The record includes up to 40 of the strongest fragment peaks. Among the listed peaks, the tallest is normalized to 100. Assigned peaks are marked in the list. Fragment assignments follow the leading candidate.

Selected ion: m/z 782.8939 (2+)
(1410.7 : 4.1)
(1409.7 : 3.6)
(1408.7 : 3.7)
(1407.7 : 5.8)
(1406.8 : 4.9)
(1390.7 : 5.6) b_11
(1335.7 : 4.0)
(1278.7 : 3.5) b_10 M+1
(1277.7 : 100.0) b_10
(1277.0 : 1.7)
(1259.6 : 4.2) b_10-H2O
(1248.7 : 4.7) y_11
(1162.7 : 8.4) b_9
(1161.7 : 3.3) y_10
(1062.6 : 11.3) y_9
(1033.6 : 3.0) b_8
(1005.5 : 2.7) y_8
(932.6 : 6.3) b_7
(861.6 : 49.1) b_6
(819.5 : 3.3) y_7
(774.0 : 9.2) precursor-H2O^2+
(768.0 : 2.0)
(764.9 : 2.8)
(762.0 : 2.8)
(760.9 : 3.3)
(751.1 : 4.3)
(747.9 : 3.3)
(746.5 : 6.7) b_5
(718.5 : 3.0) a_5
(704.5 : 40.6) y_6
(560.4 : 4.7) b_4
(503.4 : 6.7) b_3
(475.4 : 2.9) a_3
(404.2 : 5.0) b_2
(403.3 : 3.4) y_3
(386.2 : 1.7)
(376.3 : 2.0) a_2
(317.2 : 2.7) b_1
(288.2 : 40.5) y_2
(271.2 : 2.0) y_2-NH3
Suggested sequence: (tmt)-SSVGWDATEDLR (confident, 99%)
Modified residues: a TMT 6/10/11-plex tag on the N-terminus
Elemental formula: C64[13C]4H106N17[15N]O24
Precursor mass error: +0.0 ppm
Matched intensity: 87%
Cleavages seen: 11 of 11
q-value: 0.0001
Precursor neutral mass: 1563.773 Da
Order not fixed by the main ion series: none

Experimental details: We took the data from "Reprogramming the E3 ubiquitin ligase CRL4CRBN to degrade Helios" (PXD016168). Organism of origin: Homo sapiens. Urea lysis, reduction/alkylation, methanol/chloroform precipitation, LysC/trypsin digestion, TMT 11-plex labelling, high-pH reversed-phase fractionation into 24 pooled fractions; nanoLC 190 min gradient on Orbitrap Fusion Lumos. Sample conditions: run type: fraction series; strain: Jurkat; material: cells; health: T-cell acute lymphoblastic leukemia cell line; time: 4 hours; tmt channels: vehicle (DMSO) x3, ALV1 1 µM, ALV2 1 µM; fraction: 12. Peptides were produced with trypsin as the protease. Setup: Orbitrap Fusion Lumos, CID. Fragments were measured at unit resolution, so match them within 0.5 m/z.